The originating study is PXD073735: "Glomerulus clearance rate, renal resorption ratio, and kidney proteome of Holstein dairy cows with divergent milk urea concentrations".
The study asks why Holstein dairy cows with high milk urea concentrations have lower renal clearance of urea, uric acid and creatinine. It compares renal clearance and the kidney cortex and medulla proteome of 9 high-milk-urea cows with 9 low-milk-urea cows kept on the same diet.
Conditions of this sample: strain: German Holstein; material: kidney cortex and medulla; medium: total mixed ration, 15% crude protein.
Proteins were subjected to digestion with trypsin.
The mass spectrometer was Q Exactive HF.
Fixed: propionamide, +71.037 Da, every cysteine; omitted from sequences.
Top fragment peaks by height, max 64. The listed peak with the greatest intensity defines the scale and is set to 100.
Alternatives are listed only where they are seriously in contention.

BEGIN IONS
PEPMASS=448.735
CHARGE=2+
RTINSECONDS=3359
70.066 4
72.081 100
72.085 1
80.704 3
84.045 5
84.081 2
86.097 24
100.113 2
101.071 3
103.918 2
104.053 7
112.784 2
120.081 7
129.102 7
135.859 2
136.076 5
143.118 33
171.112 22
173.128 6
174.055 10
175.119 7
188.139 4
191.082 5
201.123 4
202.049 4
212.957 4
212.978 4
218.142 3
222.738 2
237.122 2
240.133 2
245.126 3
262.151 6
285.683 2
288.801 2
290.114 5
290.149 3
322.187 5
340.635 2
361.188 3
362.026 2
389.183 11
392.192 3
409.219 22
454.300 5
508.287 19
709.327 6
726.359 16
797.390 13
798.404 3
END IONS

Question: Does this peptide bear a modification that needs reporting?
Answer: Yes, the following: dioxidation on W3.

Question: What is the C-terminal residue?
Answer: That is arginine (R).

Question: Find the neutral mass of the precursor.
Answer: The expression (m/z − 1.00728) × 2 evaluates to 895.455 Da.

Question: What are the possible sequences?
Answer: {"VAW(+31.99)VFSR": "high"}

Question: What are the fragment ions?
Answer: 72.081 V immonium, 120.081 F immonium, 143.118 a2, 171.112 b2, 175.119 y1, 245.126 y2-NH3, 262.151 y2, 290.114 internal-AW(+31.99), 361.188 a3, 389.183 b3, 392.192 y3-NH3, 409.219 y3, 508.287 y4, 709.327 y5-NH3, 726.359 y5, 797.390 y6